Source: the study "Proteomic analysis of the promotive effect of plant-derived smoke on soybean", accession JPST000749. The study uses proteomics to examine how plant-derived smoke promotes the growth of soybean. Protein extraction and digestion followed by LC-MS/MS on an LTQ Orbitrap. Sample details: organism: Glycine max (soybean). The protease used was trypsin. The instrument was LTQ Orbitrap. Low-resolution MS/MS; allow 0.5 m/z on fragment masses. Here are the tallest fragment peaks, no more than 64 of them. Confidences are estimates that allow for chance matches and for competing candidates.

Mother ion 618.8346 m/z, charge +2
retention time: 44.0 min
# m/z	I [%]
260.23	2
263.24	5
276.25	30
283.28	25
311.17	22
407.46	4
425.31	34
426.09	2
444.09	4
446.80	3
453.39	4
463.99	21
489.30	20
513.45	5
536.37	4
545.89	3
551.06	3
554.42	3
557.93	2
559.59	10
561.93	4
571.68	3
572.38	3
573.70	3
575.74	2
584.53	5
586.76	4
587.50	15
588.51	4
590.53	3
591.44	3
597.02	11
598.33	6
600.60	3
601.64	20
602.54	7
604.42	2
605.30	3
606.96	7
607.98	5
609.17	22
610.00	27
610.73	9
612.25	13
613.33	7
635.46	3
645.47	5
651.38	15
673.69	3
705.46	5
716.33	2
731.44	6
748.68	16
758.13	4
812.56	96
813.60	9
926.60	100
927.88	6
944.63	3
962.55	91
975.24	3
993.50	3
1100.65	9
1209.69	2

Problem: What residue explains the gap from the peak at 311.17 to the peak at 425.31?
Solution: Measured gap 114.14 versus residue mass 114.04: a match to asparagine (N).

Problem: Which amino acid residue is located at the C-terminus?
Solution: Lysine, i.e. K.

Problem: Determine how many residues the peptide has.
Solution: Peptide length = 10 residues.

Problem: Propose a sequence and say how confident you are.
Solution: FYNPIINIDK
Conf.: very high, 99%

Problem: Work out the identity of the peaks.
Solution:
* 489.30 = y4
* 812.56 = y7
* 926.60 = y8
* 463.99 = y8++
* 311.17 = b2
* 425.31 = b3
* 635.46 = b5
* 731.44 = b6-NH3
* 283.28 = a2
* 610.00 = parent-H2O++
* 610.73 = parent-NH3++
* 813.60 = y7 iso1

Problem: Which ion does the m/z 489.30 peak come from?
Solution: Peak at m/z 489.30, assigned y4: the last 4 residues (NIDK), charge 1+.

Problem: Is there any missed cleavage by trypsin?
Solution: Zero.

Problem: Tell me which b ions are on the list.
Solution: b2, b3 and b5.

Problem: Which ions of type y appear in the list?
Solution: y4, y7 and y8.